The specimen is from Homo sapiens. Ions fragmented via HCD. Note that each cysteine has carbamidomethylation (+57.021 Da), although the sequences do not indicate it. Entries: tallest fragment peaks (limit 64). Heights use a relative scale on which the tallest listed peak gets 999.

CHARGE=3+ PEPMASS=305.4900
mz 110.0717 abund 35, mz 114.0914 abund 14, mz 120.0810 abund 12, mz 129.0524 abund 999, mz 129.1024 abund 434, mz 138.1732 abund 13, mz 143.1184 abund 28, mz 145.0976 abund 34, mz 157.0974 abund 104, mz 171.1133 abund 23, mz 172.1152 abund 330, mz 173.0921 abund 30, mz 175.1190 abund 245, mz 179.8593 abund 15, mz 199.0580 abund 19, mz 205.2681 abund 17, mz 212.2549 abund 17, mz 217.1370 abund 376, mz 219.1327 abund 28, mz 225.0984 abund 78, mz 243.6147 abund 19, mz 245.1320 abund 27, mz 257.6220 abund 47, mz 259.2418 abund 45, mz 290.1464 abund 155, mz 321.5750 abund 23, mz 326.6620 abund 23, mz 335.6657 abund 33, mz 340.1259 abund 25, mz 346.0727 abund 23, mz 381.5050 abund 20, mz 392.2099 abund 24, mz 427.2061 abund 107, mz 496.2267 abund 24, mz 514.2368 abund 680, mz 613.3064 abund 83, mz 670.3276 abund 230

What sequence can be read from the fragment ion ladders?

In neutral form, the 3+ precursor at m/z 305.4900 has a mass of 913.448 Da.

Reading from the C-terminal end, the y series starts at water plus a proton (19.018):
y1 175.1190: +156.1012 = R
y2 290.1464: +115.0274 = D
y3 427.2061: +137.0597 = H
y4 514.2368: +87.0307 = S
y5 613.3064: +99.0696 = V
y6 670.3276: +57.0212 = G
From the final y ion to the full peptide (MH+): 244.13 = tentatively F + P, or L/I + M, order unknown

Combined: (244.13 Da)GVSHDR. These steps give only the mass of each gap.

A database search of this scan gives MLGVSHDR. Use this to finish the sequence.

The gap of 244.13 is ML, calculated 244.125.
Whole peptide: calculated 913.444 Da, measured 913.448.

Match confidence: 0.90
Peak annotations:
110.0717: imm. H
129.1024: int GV-CO
143.1184: int LG-CO
157.0974: int GV
171.1133: int LG
175.1190: y1
217.1370: a2
225.0984: int SH
245.1320: b2
257.6220: y4++
290.1464: y2
326.6620: y6-H2O++
335.6657: y6++
340.1259: int SHD
392.2099: y7++
427.2061: y3
496.2267: y4-H2O
514.2368: y4
613.3064: y5
670.3276: y6